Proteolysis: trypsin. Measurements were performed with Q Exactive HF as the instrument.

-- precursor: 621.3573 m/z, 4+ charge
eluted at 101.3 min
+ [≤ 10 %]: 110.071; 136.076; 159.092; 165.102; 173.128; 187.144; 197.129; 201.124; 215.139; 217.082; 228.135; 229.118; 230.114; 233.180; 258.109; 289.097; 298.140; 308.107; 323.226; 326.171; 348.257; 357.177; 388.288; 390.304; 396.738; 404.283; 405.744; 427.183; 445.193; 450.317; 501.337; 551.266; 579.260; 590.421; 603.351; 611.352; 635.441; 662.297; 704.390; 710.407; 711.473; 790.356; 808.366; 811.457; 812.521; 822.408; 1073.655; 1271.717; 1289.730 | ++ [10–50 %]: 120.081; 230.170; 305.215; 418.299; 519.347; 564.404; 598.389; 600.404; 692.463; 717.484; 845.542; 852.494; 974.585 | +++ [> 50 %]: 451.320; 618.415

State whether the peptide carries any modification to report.
Yes, as follows: a TMTpro tag on the N-terminus, carbamidomethylation on C13 and a TMTpro tag on K17.

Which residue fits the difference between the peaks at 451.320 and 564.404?
Subtraction gives 113.084, which matches the residue mass of leucine or isoleucine (L/I) (113.084).

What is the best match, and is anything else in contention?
{"(+304.21)-ITVVQEVDTVEIC(+57.02)GALK(+304.21)": "99%"}

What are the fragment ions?
internal-TV-CO 173.128, internal-TV 201.124, internal-DT 217.082, internal-VQ 228.135, internal-EV 229.118, internal-QE-CO 230.114, internal-QE 258.109, internal-C(+57.02)GA 289.097, tag ion 305.215, internal-VQE 357.177, a1 390.304, b1 418.299, internal-EVDT 445.193, y1 451.320, b2-H2O 501.337, b2 519.347, y2 564.404, a3 590.421, b3-H2O 600.404, b3 618.415, y3 635.441, y4 692.463, b4 717.484, b5 845.542, y5 852.494, b6 974.585, b7 1073.655, b9-H2O 1271.717, b9 1289.730